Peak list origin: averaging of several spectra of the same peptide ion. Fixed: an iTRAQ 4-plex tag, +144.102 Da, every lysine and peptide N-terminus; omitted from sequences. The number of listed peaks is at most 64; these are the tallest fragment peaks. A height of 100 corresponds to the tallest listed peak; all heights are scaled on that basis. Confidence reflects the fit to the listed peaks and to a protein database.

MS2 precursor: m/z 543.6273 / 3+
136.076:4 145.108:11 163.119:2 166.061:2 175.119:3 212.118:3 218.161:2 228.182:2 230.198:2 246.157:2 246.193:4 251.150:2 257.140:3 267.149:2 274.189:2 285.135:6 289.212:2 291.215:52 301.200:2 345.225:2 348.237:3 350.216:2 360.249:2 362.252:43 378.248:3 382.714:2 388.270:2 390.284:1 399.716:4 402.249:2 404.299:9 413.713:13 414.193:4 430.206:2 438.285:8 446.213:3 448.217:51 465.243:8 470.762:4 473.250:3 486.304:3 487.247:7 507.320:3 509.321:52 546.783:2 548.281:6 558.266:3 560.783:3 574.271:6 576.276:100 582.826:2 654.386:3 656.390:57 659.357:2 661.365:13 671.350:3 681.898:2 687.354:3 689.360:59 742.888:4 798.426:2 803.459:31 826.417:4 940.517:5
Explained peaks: 145.108 cleaved tag; 218.161 a(1); 246.157 b(1); 251.150 internal IH; 257.140 internal HF-CO; 274.189 y(1)-NH3; 285.135 internal HF; 291.215 y(1); 345.225 y(2)-NH3; 362.252 y(2); 413.713 b(6)^2; 430.206 b(3)-H2O; 448.217 b(3); 470.762 y(6)^2; 487.247 b(7)^2; 509.321 y(3); 548.281 a(4); 558.266 b(4)-H2O; 560.783 b(8)^2; 576.276 b(4); 582.826 y(8)-NH3^2; 656.390 y(4); 661.365 a(5); 671.350 b(5)-H2O; 689.360 b(5); 798.426 a(6); 803.459 y(5); 826.417 b(6); 940.517 y(6)
Ranking:
1. TSDQIHFFFAK	99%
Mods: only the fixed ones; Molecular formula: C72[13C]6H113N17[15N]2O19; Share of listed intensity explained: 83%; Bond coverage: 9 of 10

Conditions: The sample material stems from Plasmodium falciparum. Method used for fragmentation: HCD.